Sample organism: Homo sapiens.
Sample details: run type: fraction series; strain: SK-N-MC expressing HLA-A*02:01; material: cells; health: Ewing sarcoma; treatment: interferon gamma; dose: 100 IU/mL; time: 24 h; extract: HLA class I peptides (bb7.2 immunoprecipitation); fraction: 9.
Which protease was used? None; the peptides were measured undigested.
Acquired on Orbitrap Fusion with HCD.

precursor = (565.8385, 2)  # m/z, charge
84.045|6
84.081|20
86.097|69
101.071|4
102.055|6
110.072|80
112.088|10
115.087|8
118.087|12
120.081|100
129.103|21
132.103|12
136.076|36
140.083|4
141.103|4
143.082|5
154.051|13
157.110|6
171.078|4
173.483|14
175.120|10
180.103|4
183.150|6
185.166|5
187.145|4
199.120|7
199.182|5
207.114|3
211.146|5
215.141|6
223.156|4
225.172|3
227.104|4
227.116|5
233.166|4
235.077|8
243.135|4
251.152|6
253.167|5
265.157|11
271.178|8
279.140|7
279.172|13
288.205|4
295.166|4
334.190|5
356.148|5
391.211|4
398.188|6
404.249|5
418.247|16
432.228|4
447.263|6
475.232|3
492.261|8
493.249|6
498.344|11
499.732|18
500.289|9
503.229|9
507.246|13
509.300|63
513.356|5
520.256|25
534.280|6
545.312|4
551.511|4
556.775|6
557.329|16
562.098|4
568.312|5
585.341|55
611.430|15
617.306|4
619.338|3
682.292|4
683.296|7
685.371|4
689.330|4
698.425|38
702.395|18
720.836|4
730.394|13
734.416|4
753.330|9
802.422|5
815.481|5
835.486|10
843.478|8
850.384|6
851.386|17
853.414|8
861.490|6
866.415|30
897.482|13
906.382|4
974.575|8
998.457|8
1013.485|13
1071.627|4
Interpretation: RSFEPILRL
Posterior probability: 0.99
Next best: none
Modified residues: none
Error: +1.5 ppm
Explained intensity: 31%
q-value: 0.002
Source protein: Protein zer-1 homolog (ZER1, Q7Z7L7)
Residues: 681-689
Measured neutral mass: 1129.662 Da
Order not shown by the fragments: S2-F3
Ion assignments:
- 84.05: imm E-H2O
- 86.10: imm L/I
- 102.06: imm E
- 112.09: imm R-NH3
- 120.08: imm F
- 132.10: y_1
- 227.12: b_2-NH3
- 271.18: y_2-NH3
- 288.21: y_2
- 391.21: b_3
- 492.26: a_4
- 500.29: b_8 2+
- 503.23: b_4-NH3
- 520.26: b_4
- 557.33: precursor-NH3 2+
- 611.43: y_5
- 617.31: b_5
- 702.40: a_6
- 730.39: b_6
- 815.48: a_7
- 843.48: b_7
- 974.58: y_8
Looks chimeric with: RLTVDLHYL, charge 2, m/z 565.32; its peaks: y_2 295.17, y_3 432.23, y_4 545.31, b_5 585.34, b_6 698.43, b_7 835.49